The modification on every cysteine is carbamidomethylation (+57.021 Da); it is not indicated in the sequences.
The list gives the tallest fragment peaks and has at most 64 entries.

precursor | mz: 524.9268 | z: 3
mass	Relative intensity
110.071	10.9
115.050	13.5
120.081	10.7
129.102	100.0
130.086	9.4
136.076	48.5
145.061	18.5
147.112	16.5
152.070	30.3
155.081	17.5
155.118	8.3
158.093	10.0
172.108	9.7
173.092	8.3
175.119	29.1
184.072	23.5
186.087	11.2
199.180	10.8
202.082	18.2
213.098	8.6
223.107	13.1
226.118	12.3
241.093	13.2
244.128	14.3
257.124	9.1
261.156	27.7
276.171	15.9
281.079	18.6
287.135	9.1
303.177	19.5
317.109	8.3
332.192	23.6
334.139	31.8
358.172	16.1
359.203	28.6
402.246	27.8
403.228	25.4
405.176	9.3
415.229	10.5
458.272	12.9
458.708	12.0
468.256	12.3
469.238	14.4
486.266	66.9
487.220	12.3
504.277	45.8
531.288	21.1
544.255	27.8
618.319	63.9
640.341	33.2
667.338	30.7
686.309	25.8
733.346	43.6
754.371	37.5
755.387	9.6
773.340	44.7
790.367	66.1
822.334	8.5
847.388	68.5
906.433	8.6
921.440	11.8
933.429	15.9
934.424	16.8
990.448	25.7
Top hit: unassigned
Measured neutral mass: 1571.759 Da

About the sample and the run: Species: Homo sapiens. Conditions of this sample: material: right atrium biopsy; clinical group: mitral valve regurgitation; fraction: 3. Proteins were subjected to digestion with trypsin. Instrument = Q Exactive; fragmentation = HCD.